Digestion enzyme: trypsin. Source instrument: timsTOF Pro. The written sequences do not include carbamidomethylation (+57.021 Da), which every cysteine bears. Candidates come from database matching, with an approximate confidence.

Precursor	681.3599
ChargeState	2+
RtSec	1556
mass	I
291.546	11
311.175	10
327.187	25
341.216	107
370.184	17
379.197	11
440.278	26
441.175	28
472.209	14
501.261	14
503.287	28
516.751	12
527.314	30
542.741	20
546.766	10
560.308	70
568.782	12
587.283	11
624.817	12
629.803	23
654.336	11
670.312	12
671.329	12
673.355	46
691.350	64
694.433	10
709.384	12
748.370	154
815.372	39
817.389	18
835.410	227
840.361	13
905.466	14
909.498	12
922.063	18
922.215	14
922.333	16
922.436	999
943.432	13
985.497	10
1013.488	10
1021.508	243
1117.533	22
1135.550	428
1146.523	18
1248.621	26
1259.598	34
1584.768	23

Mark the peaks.
* 503.287 = y_5
* 560.308 = y_6
* 691.350 = y_7
* 748.370 = y_8
* 835.410 = y_9
* 922.436 = y_10
* 1021.508 = y_11
* 1135.550 = y_12
* 1248.621 = y_13
* 624.817 = y_13²⁺
* 341.216 = b_3
* 440.278 = b_4
* 527.314 = b_5
* 673.355 = y_7-H2O
* 817.389 = y_9-H2O
* 1117.533 = y_12-H2O
* 654.336 = b_7-NH3

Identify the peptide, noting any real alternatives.
- IINVSSGMGSIGAR | 99%

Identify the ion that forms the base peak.
For m/z 922.436, the assignment is y_10: the last 10 residues (SSGMGSIGAR), charge 1+.

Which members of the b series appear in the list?
b3, b4 and b5.